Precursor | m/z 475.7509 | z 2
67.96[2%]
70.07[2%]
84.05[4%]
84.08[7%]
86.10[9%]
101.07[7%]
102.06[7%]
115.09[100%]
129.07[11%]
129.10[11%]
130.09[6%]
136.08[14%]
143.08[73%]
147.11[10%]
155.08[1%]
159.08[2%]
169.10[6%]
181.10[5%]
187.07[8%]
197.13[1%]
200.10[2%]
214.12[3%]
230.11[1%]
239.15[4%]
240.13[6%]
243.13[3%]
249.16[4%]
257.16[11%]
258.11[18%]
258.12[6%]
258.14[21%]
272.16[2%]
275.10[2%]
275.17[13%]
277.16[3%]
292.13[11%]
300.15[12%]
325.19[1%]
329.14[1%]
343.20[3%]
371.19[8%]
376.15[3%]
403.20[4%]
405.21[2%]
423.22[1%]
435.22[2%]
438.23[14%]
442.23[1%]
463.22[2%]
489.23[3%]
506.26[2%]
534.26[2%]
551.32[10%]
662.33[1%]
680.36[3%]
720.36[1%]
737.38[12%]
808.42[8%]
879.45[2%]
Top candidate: AAAGELYQK, 99%
Modified residues: none
Molecular formula: C42H67N11O14
Error: +0.4 ppm
Bond coverage: 8 of 8
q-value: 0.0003
From protein: Apolipoprotein C-II (Apoc2, G3V8D4)
Location: 50-58
Annotation:
67.96[2%] = n/a
70.07[2%] = n/a
84.05[4%] = imm. E-H2O
84.08[7%] = imm. K-NH3
86.10[9%] = imm. L/I
101.07[7%] = imm. Q
102.06[7%] = imm. E
115.09[100%] = a(2)
129.07[11%] = internal-AG
129.10[11%] = y(1)-H2O
130.09[6%] = y(1)-NH3
136.08[14%] = imm. Y
143.08[73%] = b(2)
147.11[10%] = y(1)
155.08[1%] = n/a
159.08[2%] = internal-GE-CO
169.10[6%] = n/a
181.10[5%] = n/a
187.07[8%] = internal-GE
197.13[1%] = n/a
200.10[2%] = internal-AAG
214.12[3%] = b(3)
230.11[1%] = n/a
239.15[4%] = n/a
240.13[6%] = n/a
243.13[3%] = internal-EL
249.16[4%] = internal-LY-CO
257.16[11%] = y(2)-H2O
258.11[18%] = internal-AGE
258.12[6%] = n/a
258.14[21%] = y(2)-NH3
272.16[2%] = n/a
275.10[2%] = n/a
275.17[13%] = y(2)
277.16[3%] = internal-LY
292.13[11%] = internal-YQ
300.15[12%] = internal-GEL
325.19[1%] = n/a
329.14[1%] = internal-AAGE
343.20[3%] = n/a
371.19[8%] = internal-AGEL
376.15[3%] = n/a
403.20[4%] = n/a
405.21[2%] = internal-LYQ
423.22[1%] = n/a
435.22[2%] = n/a
438.23[14%] = y(3)
442.23[1%] = n/a
463.22[2%] = internal-GELY
489.23[3%] = n/a
506.26[2%] = n/a
534.26[2%] = internal-ELYQ
551.32[10%] = y(4)
662.33[1%] = n/a
680.36[3%] = y(5)
720.36[1%] = y(6)-NH3
737.38[12%] = y(6)
808.42[8%] = y(7)
879.45[2%] = y(8)

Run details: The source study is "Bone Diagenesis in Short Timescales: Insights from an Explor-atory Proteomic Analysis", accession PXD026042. The sample was sourced from Rattus rattus. The sample: material: limb bone; extract: acid-insoluble guanidine hydrochloride extract. Enzyme used for proteolysis: trypsin. Spectra were acquired on Q Exactive HF.